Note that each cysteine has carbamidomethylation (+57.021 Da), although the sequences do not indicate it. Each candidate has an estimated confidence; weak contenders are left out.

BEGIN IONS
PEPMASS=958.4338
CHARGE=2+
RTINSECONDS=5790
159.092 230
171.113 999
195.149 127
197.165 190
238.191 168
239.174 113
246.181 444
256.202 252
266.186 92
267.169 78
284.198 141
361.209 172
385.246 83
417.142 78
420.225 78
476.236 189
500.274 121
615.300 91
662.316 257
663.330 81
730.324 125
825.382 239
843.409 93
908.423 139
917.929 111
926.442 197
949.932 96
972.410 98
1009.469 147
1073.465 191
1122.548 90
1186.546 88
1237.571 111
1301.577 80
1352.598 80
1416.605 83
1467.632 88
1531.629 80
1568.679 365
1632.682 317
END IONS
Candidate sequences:
* (ac)-KITDDDLTM(ox)YWDDVK (90%)
Modifications: acetylation on the N-terminus and oxidation on M9; Elemental formula: C84H126N18O31S; Precursor error: -1.4 ppm; Cleavages seen: 13 of 14; Residues the ladder does not order: V14-K15
Fragment assignments: 246.181 y2 | 361.209 y3 | 476.236 y4 | 662.316 y5 | 825.382 y6 | 972.410 y7 | 1073.465 y8 | 1186.546 y9 | 1301.577 y10 | 1416.605 y11 | 1531.629 y12 | 1632.682 y13 | 171.113 b1 | 284.198 b2 | 385.246 b3 | 500.274 b4 | 615.300 b5 | 730.324 b6 | 843.409 b7 | 908.423 y7-CH4SO | 1009.469 y8-CH4SO | 1122.548 y9-CH4SO | 1237.571 y10-CH4SO | 1352.598 y11-CH4SO | 1467.632 y12-CH4SO | 1568.679 y13-CH4SO | 266.186 b2-H2O | 267.169 b2-NH3 | 926.442 b8-H2O | 256.202 a2 | 949.932 precursor-NH3^2+ | 417.142 WDD internal | 159.092 immonium W

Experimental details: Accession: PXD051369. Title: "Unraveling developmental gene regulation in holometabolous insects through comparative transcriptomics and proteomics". The sample comes from Bombyx mori. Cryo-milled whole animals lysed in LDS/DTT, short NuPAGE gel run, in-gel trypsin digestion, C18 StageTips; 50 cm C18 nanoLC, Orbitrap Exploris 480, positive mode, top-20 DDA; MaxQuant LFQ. Proteins were subjected to digestion with trypsin. The peptide ions were fragmented by HCD; the mass spectrometer was Orbitrap Exploris 480.